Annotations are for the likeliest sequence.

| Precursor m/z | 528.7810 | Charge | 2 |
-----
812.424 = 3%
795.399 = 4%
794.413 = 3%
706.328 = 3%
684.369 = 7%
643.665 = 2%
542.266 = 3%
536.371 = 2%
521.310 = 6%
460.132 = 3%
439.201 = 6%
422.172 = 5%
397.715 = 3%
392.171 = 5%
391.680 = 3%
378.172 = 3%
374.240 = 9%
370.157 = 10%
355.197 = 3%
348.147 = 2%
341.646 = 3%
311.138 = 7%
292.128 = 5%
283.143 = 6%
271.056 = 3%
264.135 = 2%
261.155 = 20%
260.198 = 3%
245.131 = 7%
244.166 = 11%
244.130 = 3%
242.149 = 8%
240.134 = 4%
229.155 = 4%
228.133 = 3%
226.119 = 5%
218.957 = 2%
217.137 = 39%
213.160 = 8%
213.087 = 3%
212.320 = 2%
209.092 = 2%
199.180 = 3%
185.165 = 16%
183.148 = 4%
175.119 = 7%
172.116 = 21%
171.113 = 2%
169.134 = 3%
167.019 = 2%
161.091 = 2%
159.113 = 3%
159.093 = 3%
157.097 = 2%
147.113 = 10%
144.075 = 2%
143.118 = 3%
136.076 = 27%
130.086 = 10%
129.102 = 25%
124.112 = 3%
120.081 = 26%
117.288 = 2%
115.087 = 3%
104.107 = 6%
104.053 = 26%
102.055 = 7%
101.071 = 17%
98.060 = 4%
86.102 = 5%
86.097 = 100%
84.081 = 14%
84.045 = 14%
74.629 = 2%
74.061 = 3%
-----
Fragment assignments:
immonium Q-NH3: 84.045
immonium K-NH3: 84.081
immonium L/I: 86.097
immonium Q: 101.071
immonium M: 104.053
immonium F: 120.081
y1-H2O+: 129.102
y1-NH3+: 130.086
immonium Y: 136.076
y1+: 147.113
a2+: 217.137
internal IN: 228.133
internal LQ: 242.149
y2-NH3+: 244.130
b2+: 245.131
y2+: 261.155
internal QY-CO: 264.135
internal YF-CO: 283.143
internal QY: 292.128
internal YF: 311.138
y3+: 374.240
y4+: 521.310
y5+: 684.369
y6-NH3+: 795.399
y6+: 812.424
Candidate: MLQYFINK (99%)
PTMs: none; Monoisotopic mass: 1055.5474 Da; Precursor mass error: +0.1 ppm; Intensity explained: 65%; Cleavages seen: 6 of 7; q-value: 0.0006; Residues whose order the peaks leave open: M1-L2

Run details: Digestion protease: trypsin. Run on Q Exactive, fragmented with HCD.